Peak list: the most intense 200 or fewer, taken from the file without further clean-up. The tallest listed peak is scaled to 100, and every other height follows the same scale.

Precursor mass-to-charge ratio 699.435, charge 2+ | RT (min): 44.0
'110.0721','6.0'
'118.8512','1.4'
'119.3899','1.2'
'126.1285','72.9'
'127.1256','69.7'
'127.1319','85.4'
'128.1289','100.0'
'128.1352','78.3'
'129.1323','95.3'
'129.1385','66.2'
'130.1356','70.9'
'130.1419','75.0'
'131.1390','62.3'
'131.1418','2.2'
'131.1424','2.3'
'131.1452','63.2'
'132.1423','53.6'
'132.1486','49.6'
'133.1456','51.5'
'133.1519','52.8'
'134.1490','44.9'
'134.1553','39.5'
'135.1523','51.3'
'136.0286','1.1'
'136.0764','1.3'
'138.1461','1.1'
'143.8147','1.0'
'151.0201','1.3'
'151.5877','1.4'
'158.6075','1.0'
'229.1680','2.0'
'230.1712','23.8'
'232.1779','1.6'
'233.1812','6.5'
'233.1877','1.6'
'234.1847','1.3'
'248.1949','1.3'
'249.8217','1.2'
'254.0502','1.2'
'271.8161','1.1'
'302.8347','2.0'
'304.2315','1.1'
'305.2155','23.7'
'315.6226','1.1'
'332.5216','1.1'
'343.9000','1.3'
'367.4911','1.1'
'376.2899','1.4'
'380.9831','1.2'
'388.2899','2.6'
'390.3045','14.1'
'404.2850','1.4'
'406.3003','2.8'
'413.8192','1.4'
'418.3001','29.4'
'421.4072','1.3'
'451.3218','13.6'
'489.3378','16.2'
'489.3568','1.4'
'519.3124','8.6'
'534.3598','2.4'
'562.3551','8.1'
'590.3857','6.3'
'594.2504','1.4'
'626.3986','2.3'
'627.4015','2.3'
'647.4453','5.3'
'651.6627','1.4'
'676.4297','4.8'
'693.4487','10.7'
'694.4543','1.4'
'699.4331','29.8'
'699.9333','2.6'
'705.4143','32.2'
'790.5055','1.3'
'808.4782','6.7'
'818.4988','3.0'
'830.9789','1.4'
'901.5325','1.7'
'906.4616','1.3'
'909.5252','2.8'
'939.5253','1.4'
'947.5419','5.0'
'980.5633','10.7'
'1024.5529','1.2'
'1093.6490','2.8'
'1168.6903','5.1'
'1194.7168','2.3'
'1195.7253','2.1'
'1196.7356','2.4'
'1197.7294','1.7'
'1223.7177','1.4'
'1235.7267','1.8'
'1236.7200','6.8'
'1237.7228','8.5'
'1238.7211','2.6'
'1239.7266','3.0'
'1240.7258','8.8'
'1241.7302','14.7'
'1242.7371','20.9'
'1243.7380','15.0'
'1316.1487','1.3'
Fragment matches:
- 451.3218: y1
- 693.4487: y3
- 808.4782: y4
- 909.5252: y5
- 980.5633: y6
- 418.3001: b1
- 489.3378: b2
- 590.3857: b3
- 705.4143: b4
- 818.4988: b5
- 947.5419: b6
- 562.3551: y2-H2O
- 676.4297: y3-NH3
- 390.3045: a1
- 790.5055: a5
- 699.4331: p++
- 305.2155: intact tag
- 126.1285: reporter
- 127.1256: reporter
- 127.1319: reporter
- 128.1289: reporter
- 128.1352: reporter
- 129.1323: reporter
- 129.1385: reporter
- 130.1356: reporter
- 130.1419: reporter
- 131.1390: reporter
- 131.1418: reporter
- 131.1424: reporter
- 131.1452: reporter
- 132.1423: reporter
- 132.1486: reporter
- 133.1456: reporter
- 133.1519: reporter
- 134.1490: reporter
- 134.1553: reporter
- 135.1523: reporter
- 694.4543: y3 M+1
- 699.9333: p++ M+1
Suggested sequence: (tmtpro)-LATDLEK(tmtpro)
Estimated probability: 70%
Other candidates: (tmtpro)-LADTLEK(tmtpro) (prob. 5%)

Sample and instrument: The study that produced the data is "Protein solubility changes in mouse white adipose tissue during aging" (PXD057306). Organism: Mus musculus. Sample details: run type: fraction series; material: white adipose tissue; fraction: basic pH reverse phase fraction 34. Protein digestion was performed with trypsin. Which instrument and fragmentation? Q Exactive HF and HCD.